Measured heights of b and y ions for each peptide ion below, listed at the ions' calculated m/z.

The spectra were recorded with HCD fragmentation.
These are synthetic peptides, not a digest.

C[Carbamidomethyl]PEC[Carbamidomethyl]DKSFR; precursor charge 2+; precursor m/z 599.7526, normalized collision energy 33
175.119 23 y1
258.091 14 b2
322.187 7 y2
387.133 24 b3
406.690 9 y6^2
409.219 26 y3
471.211 15 y7^2
519.737 100 y8^2
537.314 27 y4
652.341 20 y5
662.191 8 b5
812.372 46 y6
941.415 37 y7
1038.467 17 y8

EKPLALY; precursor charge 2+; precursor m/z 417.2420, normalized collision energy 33
182.081 100 y1
258.145 19 b2
295.165 10 y2
468.282 2 b4
539.319 18 b5
576.339 1 y5
652.403 4 b6

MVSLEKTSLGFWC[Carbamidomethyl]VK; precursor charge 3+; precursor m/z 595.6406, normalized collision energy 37
147.113 41 y1
231.116 59 b2
246.181 27 y2
318.148 12 b3
406.212 84 y3
592.291 78 y4
613.324 19 y10^2
677.845 7 y11^2
734.387 3 y12^2
739.360 23 y5
777.903 17 y13^2
796.381 100 y6
909.465 30 y7
996.497 62 y8
1097.545 78 y9
1225.640 22 y10
1354.682 11 y11

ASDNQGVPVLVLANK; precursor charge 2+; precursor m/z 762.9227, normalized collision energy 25
159.076 1 b2
261.156 5 y2
274.103 1 b3
332.193 8 y3
388.146 6 b4
445.277 19 y4
516.205 12 b5
544.345 5 y5
573.226 3 b6
626.375 2 y12^2
657.429 7 y6
672.295 15 b7
853.551 100 y8
868.416 2 b9
952.619 6 y9
981.500 1 b10
1009.640 31 y10
1080.568 3 b11
1137.699 4 y11
1193.652 1 b12